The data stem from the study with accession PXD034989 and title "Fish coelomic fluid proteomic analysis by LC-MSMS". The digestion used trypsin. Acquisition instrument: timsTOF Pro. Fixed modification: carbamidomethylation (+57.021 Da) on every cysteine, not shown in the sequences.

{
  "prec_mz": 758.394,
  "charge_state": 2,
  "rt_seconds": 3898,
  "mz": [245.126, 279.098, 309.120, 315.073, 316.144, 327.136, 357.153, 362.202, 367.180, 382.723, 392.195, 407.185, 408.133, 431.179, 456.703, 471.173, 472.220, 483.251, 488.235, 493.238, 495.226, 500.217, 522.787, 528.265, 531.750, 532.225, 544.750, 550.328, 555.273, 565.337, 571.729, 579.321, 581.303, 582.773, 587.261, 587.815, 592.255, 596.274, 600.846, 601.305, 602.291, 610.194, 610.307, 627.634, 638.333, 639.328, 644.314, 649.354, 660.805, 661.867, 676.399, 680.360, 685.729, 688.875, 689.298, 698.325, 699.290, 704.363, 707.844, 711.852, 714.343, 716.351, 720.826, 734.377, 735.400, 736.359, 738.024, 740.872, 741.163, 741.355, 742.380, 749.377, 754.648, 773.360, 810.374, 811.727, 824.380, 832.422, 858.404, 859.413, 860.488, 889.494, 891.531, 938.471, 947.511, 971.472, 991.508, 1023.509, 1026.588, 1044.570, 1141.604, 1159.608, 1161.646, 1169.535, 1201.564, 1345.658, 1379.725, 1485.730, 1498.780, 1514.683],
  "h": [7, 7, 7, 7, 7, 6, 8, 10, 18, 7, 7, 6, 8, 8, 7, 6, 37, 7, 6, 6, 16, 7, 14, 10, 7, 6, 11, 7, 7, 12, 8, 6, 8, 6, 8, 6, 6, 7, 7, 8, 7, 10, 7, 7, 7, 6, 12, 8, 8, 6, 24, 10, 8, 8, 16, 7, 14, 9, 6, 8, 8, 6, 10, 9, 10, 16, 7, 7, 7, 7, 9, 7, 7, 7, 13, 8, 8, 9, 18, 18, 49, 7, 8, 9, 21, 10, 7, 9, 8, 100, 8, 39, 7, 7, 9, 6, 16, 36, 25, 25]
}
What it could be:
1) VAWDPSPSPVLGYK | 90%
Modified residues: none | Calculated monoisotopic mass: 1514.7769 Da | Share of listed intensity explained: 27% | Precursor neutral mass: 1514.773 Da
Fragment matches:
mz,ion
1044.570,y10
860.488,y8
1159.608,y11
472.220,b4
676.399,y6
947.511,y9
522.787,y10++
1141.604,y11-H2O
749.377,precursor-H2O++
1345.658,y12